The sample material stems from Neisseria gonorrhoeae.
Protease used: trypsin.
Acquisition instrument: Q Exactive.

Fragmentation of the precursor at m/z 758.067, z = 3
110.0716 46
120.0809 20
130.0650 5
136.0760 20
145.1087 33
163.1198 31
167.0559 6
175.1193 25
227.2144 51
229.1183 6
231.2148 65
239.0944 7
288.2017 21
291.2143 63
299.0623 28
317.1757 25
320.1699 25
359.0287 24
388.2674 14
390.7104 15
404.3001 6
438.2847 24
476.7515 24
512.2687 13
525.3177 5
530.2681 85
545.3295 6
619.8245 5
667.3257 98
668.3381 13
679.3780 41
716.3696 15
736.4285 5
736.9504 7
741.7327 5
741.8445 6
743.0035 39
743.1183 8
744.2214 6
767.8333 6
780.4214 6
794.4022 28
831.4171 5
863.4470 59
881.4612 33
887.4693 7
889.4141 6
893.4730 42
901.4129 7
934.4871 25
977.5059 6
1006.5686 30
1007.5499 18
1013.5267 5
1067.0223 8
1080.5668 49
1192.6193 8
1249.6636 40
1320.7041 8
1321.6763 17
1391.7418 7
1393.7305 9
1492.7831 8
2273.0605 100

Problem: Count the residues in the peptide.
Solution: It has 19 residues.

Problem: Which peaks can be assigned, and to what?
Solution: 175.1193 (y1), 288.2017 (y2), 679.3780 (y5), 794.4022 (y6), 893.4730 (y7), 1006.5686 (y8), 1192.6193 (y9), 1249.6636 (y10), 1320.7041 (y11), 1391.7418 (y12), 1492.7831 (y13), 530.2681 (b4), 667.3257 (b5), 780.4214 (b6), 390.7104 (b6++), 881.4612 (b7), 476.7515 (b8++), 512.2687 (b9++), 1080.5668 (b10), 863.4470 (b7-H2O), 934.4871 (b8-H2O), 229.1183 (internal-VE), 110.0716 (H immonium), 136.0760 (Y immonium), 145.1087 (tag ion)

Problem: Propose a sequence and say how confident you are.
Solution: [iTRAQ4plex]-QAADHLTAAGWLVDYVEIR - confident

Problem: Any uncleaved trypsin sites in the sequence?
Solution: No site was missed.